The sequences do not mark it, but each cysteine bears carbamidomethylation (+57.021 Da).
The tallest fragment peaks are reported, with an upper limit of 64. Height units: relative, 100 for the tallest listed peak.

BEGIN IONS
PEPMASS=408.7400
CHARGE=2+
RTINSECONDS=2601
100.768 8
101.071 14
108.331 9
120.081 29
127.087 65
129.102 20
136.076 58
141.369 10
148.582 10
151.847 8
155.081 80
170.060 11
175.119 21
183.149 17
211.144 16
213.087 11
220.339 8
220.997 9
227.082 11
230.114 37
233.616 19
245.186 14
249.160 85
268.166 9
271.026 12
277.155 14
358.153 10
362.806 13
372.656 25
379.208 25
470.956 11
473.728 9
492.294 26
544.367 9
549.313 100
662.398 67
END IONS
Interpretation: GPLGLGFR (0.50); else GPIGLGFR (0.50)
The sequence fits with Ile and with Leu.
Peak assignments under the best match: 175.119 is y1, 379.208 is y3, 492.294 is y4, 549.313 is y5, 662.398 is y6, 155.081 is b2, 268.166 is b3, 127.087 is a2, 183.149 is internal-PL-CO, 211.144 is internal-PL, 120.081 is F immonium

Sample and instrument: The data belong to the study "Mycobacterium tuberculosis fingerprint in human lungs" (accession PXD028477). The study covers Homo sapiens and Mycobacterium tuberculosis H37Rv. Proof-of-concept study testing whether pulmonary tuberculosis can be diagnosed from exhaled breath condensate (EBC) by detecting Mycobacterium tuberculosis lipids, lipoarabinomannan and proteins. Label-free proteomics compared individual EBCs from smear-positive adult TB patients and culture- or smear-positive children with healthy adults, healthy children and adults with bacterial pneumonia, and followed some children during anti-TB treatment. The sample: material: exhaled breath condensate; extract: total protein, trypsin digest. The digest was prepared with trypsin. Mass spectrometer used: Q Exactive HF-X.